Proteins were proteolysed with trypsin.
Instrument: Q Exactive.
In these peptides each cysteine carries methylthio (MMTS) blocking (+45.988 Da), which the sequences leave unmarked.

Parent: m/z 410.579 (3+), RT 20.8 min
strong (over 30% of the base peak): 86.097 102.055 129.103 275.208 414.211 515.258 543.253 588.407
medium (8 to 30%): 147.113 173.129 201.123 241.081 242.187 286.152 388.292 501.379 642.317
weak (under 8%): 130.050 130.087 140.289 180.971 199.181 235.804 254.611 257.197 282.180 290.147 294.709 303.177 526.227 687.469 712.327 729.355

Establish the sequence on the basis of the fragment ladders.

The uncharged mass of the precursor at m/z 410.579 (3+) is 1228.715 Da.

y series | from C-terminus | start H2O + H+ (19.018):
y1 147.113: +128.095 = K
y2 275.208: +128.095 = K
y3 388.292: +113.084 = L/I
y4 501.379: +113.087 = L/I
y5 588.407: +87.028 = S
y6 687.469: +99.062 = V
MH+ - last y ion: 542.25 = residues not identified by this step

The b ladder begins at 1.007 (a proton) and is read from the N-terminus:
b2 286.152: +285.145 = perhaps E + R, or V + W (order unknown)
b3 414.211: +128.059 = Q
b4 543.253: +129.042 = E
b5 642.317: +99.064 = V
b6 729.355: +87.038 = S

These singly charged ions give only part of the sequence: (285.145 Da)QEVSLLKK. Read L as L or I.

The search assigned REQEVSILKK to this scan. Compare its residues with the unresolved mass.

Gap 285.145 -> RE (285.144)
Whole peptide: calculated 1228.714 Da, measured 1228.715.

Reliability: 99%
Explained peaks: 147.113 y1; 275.208 y2; 388.292 y3; 501.379 y4; 588.407 y5; 294.709 y5²⁺; 687.469 y6; 286.152 b2; 414.211 b3; 543.253 b4; 642.317 b5; 729.355 b6; 129.103 y1-H2O; 130.087 y1-NH3; 257.197 y2-H2O; 526.227 b4-NH3; 712.327 b6-NH3; 515.258 a4; 173.129 int. SI-CO; 201.123 int. SI; 242.187 int. LK; 86.097 immonium L/I; 102.055 immonium E